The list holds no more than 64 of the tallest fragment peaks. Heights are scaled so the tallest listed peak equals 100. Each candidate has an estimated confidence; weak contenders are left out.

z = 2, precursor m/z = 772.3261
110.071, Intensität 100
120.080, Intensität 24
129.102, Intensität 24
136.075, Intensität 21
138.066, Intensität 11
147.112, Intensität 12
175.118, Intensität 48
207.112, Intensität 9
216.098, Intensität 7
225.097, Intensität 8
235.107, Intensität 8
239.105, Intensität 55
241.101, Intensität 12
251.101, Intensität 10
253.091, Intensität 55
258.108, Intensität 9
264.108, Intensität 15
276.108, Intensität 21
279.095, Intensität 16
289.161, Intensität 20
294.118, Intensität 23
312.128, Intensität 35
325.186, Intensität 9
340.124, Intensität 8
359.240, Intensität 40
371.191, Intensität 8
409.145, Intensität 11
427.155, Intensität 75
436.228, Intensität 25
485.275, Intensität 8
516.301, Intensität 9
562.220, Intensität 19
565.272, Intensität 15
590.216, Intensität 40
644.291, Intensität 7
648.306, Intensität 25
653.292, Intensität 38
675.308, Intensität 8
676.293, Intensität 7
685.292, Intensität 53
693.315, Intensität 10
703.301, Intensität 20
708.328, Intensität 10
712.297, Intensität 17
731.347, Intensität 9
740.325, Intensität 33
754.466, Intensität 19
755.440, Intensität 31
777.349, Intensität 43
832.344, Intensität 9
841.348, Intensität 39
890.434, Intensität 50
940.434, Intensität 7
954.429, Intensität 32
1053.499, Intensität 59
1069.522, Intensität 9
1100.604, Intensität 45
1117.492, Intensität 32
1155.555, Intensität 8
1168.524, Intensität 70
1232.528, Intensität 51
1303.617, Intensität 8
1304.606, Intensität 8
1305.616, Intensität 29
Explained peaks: y1 +R = 175.118; y3 +GG = 289.161; y4 +F = 436.228; y5 +E = 565.272; y7 +EM(ox) = 841.348; y8 +L = 954.429; y9 +Y = 1117.492; y10 +D = 1232.528; y11^2+ +H = 685.292; b3 +SSH = 312.128; b4 +D = 427.155; b5 +Y = 590.216; b6 +L = 703.301; b7 +E = 832.344; y6-64 = 648.306; y7-64 = 777.349; y8-64 = 890.434; y9-64 = 1053.499; y10-64 = 1168.524; y11-64^2+ = 653.292; y11-18^2+ = 676.293; b3-18 = 294.118; b4-18 = 409.145; a5 = 562.220; a6 = 675.308; precursor-64^2+ = 740.325; int. SH = 225.097; int. DY-28 = 251.101; int. HD = 253.091; int. DY = 279.095; int. SHD = 340.124; imm H = 110.071; imm F = 120.080; imm Y = 136.075
Best candidate: SSHDYLEM(ox)EFGGR
Conf.: confident
Other candidates: n/a
Chemical formula: C65H94N18O24S; Precursor mass error: -2.1 ppm; Share of listed intensity explained: 70%; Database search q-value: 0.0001; From protein: Outer membrane protein OmpK (VC_2305, Q9KPR1); Location: 81-93; Species: Vibrio cholerae; Neutral mass: 1542.638 Da

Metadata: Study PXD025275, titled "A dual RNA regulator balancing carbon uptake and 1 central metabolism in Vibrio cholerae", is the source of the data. The sample was prepared from Vibrio cholerae O1 biovar El Tor str. N16961. The sample: material: cell lysate immunoprecipitate; genotype: wild type with SPA-tagged vcdP over-expression plasmid; treatment: anti-FLAG pull-down; medium: LB; time: mid-log phase. The sample was digested using trypsin. The spectra come from Q Exactive Plus, and fragmentation was by HCD.